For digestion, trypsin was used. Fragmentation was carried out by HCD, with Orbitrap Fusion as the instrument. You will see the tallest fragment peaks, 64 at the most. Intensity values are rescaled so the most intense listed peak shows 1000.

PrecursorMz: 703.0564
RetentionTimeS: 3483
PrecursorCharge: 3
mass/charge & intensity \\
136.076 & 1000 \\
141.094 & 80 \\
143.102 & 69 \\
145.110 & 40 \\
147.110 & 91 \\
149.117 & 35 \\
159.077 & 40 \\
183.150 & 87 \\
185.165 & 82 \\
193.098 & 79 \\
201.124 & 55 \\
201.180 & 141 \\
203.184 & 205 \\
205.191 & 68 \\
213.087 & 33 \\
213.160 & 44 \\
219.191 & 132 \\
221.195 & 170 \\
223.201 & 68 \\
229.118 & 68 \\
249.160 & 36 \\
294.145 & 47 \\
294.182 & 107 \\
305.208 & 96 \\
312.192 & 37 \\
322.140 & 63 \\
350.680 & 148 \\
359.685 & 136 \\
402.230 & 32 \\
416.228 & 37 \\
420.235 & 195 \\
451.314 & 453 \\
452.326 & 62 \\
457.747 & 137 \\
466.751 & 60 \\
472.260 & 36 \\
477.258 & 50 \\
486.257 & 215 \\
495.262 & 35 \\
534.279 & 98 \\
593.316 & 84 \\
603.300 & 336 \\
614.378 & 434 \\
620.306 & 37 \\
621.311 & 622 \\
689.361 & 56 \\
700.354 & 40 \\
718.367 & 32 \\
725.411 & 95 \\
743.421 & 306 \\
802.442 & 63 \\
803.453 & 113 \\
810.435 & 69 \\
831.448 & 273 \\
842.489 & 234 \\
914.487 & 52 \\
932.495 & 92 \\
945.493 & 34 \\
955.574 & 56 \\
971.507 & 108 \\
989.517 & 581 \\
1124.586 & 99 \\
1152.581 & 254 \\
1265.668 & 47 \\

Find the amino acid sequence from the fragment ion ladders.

Neutral mass 2106.147 Da (precursor m/z 703.0564, 3+).

With water plus a proton (19.018) as the starting point, the y ladder from the C-terminus reads:
y1 451.314: +432.296 = K(+304.21)
y2 614.378: +163.064 = Y
y3 743.421: +129.043 = E
y4 842.489: +99.068 = V
y5 955.574: +113.085 = L/I
From the end of the y ladder to the whole peptide (MH+): 1151.58 = an open gap

b series, reading in from the N-terminus, initial value a proton (1.007):
b1 420.235: +419.228 = D with the terminal +304.21
b2 477.258: +57.023 = G
b3 534.279: +57.021 = G
b4 621.311: +87.032 = S
b5 718.367: +97.056 = P
b6 831.448: +113.081 = L/I
b7 932.495: +101.047 = T
b8 989.517: +57.022 = G
b9 1152.581: +163.064 = Y
b10 1265.668: +113.087 = L/I

The match is [iTRAQ8plex]-DGGSPITGYLVEYK[iTRAQ8plex] (calculated mass 2106.146 Da). Caveat: nothing in these steps tells L from I.

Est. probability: 99%
Assigned peaks: 451.31 = y1, 614.38 = y2, 743.42 = y3, 842.49 = y4, 955.57 = y5, 420.24 = b1, 477.26 = b2, 534.28 = b3, 621.31 = b4, 718.37 = b5, 831.45 = b6, 932.50 = b7, 989.52 = b8, 1152.58 = b9, 1265.67 = b10, 725.41 = y3-H2O, 603.30 = b4-H2O, 700.35 = b5-H2O, 914.49 = b7-H2O, 971.51 = b8-H2O, 593.32 = a4, 803.45 = a6, 1124.59 = a9, 159.08 = int. TG, 185.17 = int. LV-CO, 201.12 = int. VE-CO, 213.16 = int. LV, 229.12 = int. VE, 294.18 = int. PIT-H2O, 312.19 = int. PIT, 322.14 = int. TGY, 136.08 = imm Y